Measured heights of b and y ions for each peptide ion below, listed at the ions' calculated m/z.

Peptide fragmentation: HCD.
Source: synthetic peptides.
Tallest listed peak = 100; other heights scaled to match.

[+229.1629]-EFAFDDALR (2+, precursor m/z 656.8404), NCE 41
175.119 100 y1
288.203 8 y2
359.240 71 y3
474.267 53 y4
506.281 33 b2
577.318 51 b3
589.294 5 y5
724.387 14 b4
736.362 5 y6
807.400 8 y7
839.414 26 b5
954.441 77 b6
1025.478 11 b7

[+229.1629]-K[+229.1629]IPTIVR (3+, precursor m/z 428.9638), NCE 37
175.119 88 y1
274.187 5 y2
293.190 3 y5 2+
294.218 52 b1 2+
350.760 37 b2 2+
387.271 7 y3
449.810 100 b4 2+
488.319 9 y4
506.352 53 b5 2+
555.886 19 b6 2+
585.372 52 y5
587.428 10 b1
698.456 12 y6
700.512 3 b2
898.613 6 b4

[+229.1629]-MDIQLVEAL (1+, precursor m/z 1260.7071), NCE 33
361.211 11 b1
476.238 71 b2
589.322 38 b3
717.380 100 b4
830.464 92 b5
929.533 57 b6
1058.575 48 b7
1129.612 19 b8

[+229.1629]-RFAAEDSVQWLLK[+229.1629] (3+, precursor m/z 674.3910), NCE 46
193.639 3 b1 2+
267.173 2 b2 2+
302.692 3 b3 2+
338.211 3 b4 2+
376.276 71 y1
386.271 11 b1
402.732 16 b5 2+
460.245 100 b6 2+
489.360 72 y2
503.761 27 b7 2+
533.340 2 b2
553.296 6 b8 2+
602.444 34 y3
604.377 3 b3
617.325 7 b9 2+
675.414 4 b4
788.523 9 y4
804.457 10 b5
916.582 2 y5
919.484 54 b6
1006.516 16 b7
1105.584 6 b8
1233.642 5 b9

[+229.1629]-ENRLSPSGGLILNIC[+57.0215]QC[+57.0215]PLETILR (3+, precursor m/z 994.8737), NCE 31
175.119 12 y1
502.335 18 y4
620.846 41 b10 2+
631.377 6 y5
645.321 6 y10 2+
677.388 76 b11 2+
733.930 71 b12 2+
790.952 100 b13 2+
841.514 47 y7
847.494 47 b14 2+
927.509 24 b15 2+
928.510 6 y15 2+
991.538 18 b16 2+
1001.545 35 y8
1071.553 24 b17 2+
1129.603 24 y9
1240.685 12 b10
1241.143 6 b20 2+
1289.634 65 y10
1291.667 12 b21 2+
1353.769 12 b11
1402.718 18 y11
1404.751 6 b23 2+
1466.853 6 b12
1516.761 24 y12
1629.845 12 y13

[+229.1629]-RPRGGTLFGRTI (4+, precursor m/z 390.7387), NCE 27
132.102 1 y1
193.639 3 b1 2+
233.150 2 y2
251.828 1 b5 3+
285.510 18 b6 3+
297.174 10 y5 2+
323.205 15 b7 3+
372.228 8 b8 3+
389.251 2 y3
391.235 100 b9 3+
427.762 15 b6 2+
446.272 55 y4
484.304 37 b7 2+
587.838 2 y11 2+
593.341 35 y5
706.425 2 y6

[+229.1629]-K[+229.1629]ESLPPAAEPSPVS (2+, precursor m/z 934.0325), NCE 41
205.118 16 y2
302.171 83 y3
389.203 17 y4
486.256 9 y5
587.428 48 b1
591.368 37 b7 2+
626.887 18 b8 2+
691.408 9 b9 2+
716.471 62 b2
803.503 100 b3
916.587 73 b4
951.478 2 y10
1013.640 8 b5
1110.692 1 b6
1181.729 8 b7
1252.767 5 b8
1381.809 3 b9